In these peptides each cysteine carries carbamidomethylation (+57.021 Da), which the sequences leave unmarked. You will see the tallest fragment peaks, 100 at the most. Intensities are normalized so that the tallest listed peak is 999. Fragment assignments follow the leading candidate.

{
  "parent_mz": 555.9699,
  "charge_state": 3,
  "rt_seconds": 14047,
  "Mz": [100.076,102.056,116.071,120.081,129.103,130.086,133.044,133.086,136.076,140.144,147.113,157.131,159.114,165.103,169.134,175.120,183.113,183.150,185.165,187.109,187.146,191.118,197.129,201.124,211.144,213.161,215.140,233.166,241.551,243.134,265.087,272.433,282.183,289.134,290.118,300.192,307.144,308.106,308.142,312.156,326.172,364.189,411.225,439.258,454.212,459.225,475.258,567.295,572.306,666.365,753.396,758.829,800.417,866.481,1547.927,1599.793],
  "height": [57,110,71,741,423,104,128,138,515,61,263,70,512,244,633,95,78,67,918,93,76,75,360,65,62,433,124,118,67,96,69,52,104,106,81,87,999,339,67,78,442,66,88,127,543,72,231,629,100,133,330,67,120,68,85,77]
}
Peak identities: 147.11 [y1 +K], 307.14 [y2 +C], 454.21 [y3 +F], 567.30 [y4 +L], 666.37 [y5 +V], 753.40 [y6 +S], 866.48 [y7 +L], 213.16 [b2 +LV], 475.26 [b4 +FD], 572.31 [b5 +P], 800.42 [b7 +VE], 129.10 [y1-H2O], 130.09 [y1-NH3], 289.13 [y2-H2O], 290.12 [y2-NH3], 185.17 [a2], 159.11 [internal SV-CO], 169.13 [internal PV-CO], 183.11 [internal LS-H2O], 187.11 [internal SV], 197.13 [internal PV], 201.12 [internal LS], 215.14 [internal EL-CO], 243.13 [internal EL], 282.18 [internal LSV-H2O], 300.19 [internal LSV], 308.11 [internal FC], 312.16 [internal DPV], 326.17 [internal PVE], 439.26 [internal PVEL], 459.23 [internal VFDP], 102.06 [immonium E], 120.08 [immonium F], 133.04 [immonium C(cam)]
Best candidate: LVFDPVELSVLFCK 99%
PTMs: only the fixed ones; Chemical formula: C79H124N16O21S; Mass error: +1.9 ppm; Share of listed intensity explained: 81%; Cleavages seen: 10 of 13; Protein match: Dedicator of cytokinesis protein 5 (DOCK5, Q9H7D0); Position in protein: 829-842; Species: Homo sapiens; Precursor neutral mass: 1664.888 Da; Order not fixed by the main ion series: L1-V2, F3-D4, V6-E7

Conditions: Taxon: Homo sapiens. Recorded for this sample: material: fibroblast cells; treatment: interleukin 1-beta; extract: nuclear protein fraction; method: data-dependent LC-MS/MS, Q Exactive, label-free. For digestion, trypsin was used. The technique used to fragment the peptides was HCD.